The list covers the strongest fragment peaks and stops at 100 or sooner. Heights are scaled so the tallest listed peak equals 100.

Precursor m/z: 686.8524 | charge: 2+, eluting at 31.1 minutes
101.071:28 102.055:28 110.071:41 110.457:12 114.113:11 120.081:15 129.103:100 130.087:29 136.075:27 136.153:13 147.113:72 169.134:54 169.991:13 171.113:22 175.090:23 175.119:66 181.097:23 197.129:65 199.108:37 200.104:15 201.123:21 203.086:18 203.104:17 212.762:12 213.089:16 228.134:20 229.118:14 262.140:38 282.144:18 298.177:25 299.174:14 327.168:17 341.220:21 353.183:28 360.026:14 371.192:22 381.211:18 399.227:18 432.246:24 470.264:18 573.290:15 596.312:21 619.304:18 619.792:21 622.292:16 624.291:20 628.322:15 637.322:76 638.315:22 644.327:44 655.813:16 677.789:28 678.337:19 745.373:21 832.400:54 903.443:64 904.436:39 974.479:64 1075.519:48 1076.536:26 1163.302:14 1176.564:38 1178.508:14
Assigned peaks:
y1 147.113
y2 262.140
y4 432.246
y6 644.327
y7 745.373
y8 832.400
y9 903.443
y10 974.479
y11 1075.519
y12 1176.564
y13^2 637.322
b2 197.129
b3 298.177
b4 399.227
b5 470.264
y1-18 129.103
y1-17 130.087
b4-18 381.211
a2 169.134
precursor-17^2 678.337
int AV 171.113
int PT-18 181.097
int PT 199.108
int TT 203.104
int PD 213.089
int PTTA 371.192
Sequence: VPTTAASTPDAVDK
Posterior probability: 0.99
Molecular formula: C58H97N15O23
Precursor mass error: +1.5 ppm
Backbone bonds with an ion: 11 of 13
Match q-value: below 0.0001
Protein: Isoform APP695 of Amyloid-beta precursor protein (App, P12023-2)
Position in protein: 289-302
Precursor neutral mass: 1371.690 Da
Order not shown by the fragments: P9-D10, A11-V12

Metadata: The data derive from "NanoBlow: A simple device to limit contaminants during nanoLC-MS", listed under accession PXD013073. Sample species: Mus musculus. Conditions of this sample: material: brain tryptic digest; dose: 100 ng peptide injected. The enzyme used for digestion was trypsin. Mass spectrometer Q Exactive, fragmentation HCD.